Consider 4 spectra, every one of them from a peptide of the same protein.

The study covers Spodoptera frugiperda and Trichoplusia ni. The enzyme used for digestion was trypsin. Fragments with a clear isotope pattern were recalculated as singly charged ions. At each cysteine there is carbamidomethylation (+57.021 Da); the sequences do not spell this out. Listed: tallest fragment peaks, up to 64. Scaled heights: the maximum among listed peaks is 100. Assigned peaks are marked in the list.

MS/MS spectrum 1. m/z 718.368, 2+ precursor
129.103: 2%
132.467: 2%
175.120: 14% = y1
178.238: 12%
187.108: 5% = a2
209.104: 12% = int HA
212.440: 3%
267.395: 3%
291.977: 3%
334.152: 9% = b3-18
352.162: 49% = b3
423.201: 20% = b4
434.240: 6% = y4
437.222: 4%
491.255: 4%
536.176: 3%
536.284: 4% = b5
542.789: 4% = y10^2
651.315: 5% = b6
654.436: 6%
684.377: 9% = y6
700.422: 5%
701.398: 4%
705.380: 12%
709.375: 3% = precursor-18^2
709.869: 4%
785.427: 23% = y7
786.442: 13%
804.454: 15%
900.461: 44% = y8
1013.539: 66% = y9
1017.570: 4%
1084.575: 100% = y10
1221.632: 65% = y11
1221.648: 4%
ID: DVHALDTHLSTAR [99%]

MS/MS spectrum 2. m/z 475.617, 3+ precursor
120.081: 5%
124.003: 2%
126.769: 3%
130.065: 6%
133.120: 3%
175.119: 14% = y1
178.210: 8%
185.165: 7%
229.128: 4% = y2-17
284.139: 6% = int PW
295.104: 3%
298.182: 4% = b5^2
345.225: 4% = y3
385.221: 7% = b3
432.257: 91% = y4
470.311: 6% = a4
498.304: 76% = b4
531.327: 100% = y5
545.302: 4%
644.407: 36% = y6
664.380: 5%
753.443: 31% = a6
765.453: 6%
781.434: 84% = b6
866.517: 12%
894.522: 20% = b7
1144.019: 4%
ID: REVLPWLVSVAR [99%]

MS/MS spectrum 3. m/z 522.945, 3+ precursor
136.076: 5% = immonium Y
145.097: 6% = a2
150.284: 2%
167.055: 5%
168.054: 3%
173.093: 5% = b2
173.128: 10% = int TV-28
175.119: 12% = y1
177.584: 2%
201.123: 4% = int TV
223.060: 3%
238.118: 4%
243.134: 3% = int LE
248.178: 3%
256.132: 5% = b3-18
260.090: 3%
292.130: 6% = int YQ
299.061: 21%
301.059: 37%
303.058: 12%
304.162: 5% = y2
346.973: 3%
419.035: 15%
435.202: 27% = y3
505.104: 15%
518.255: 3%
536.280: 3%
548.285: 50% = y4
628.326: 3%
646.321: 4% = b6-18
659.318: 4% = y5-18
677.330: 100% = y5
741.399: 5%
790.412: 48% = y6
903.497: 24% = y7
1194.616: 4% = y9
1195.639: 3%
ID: ATTVYQLLEIMER [99%]

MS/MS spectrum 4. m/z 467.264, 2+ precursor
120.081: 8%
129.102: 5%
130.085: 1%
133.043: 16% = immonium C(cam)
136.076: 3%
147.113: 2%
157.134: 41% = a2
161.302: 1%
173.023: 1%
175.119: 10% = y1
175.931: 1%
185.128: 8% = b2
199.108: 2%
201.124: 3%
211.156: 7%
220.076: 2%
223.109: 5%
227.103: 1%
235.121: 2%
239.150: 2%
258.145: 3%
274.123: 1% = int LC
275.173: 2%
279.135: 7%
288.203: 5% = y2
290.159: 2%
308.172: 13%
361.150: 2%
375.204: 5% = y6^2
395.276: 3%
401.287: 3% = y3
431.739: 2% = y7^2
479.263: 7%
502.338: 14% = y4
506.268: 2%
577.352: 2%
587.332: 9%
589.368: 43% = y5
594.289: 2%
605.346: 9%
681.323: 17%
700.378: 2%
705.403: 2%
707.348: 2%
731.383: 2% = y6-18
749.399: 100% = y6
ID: ALCSTLLR [99%]

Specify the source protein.
Protein purity of essence (LOC113494523, A0A7E5VK81, Trichoplusia ni).